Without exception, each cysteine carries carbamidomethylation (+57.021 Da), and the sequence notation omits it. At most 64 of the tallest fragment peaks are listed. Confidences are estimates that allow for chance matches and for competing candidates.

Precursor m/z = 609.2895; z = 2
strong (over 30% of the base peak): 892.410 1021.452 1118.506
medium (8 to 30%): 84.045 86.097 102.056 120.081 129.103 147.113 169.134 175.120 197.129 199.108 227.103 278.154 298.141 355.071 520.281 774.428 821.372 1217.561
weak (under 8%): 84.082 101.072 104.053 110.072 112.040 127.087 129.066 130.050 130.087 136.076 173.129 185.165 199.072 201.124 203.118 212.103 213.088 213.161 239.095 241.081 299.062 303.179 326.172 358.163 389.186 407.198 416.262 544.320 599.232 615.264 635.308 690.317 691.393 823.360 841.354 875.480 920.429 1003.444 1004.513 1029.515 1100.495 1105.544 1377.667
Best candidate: VPEAGEDLEMK (99%)
Formula: C51H84N12O20S
Precursor error: -0.1 ppm
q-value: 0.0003
Order not fixed by the main ion series: G5-E6
Interpreted peaks: 84.045: E-H2O immonium, 84.082: K-NH3 immonium, 86.097: L/I immonium, 101.072: internal AG-CO, 102.056: E immonium, 104.053: M immonium, 129.066: internal AG, 129.103: y(1)-H2O, 130.087: y(1)-NH3, 147.113: y(1), 169.134: a(2), 197.129: b(2), 199.108: internal PE-CO, 227.103: internal PE, 278.154: y(2), 298.141: internal PEA, 326.172: b(3), 358.163: internal EDL, 389.186: y(3)-H2O, 407.198: y(3), 520.281: y(4), 599.232: internal PEAGED, 635.308: y(5), 821.372: y(7), 892.410: y(8), 1003.444: y(9)-H2O, 1021.452: y(9), 1100.495: y(10)-H2O, 1118.506: y(10)

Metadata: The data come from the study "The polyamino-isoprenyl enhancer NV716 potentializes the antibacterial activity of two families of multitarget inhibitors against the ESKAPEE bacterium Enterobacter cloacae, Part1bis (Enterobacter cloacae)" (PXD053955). Species: Enterobacter cloacae. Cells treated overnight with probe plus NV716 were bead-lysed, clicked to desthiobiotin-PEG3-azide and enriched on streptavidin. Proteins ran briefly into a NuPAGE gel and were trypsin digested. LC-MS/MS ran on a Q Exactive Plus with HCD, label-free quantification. Recorded for this sample: strain: ATCC 23355; material: cell lysate; extract: streptavidin enrichment of click-labelled proteins. The digesting enzyme was trypsin. The measurements were made on Q Exactive Plus. Processing: isotope clusters collapsed and converted to charge 1; other peaks left as measured.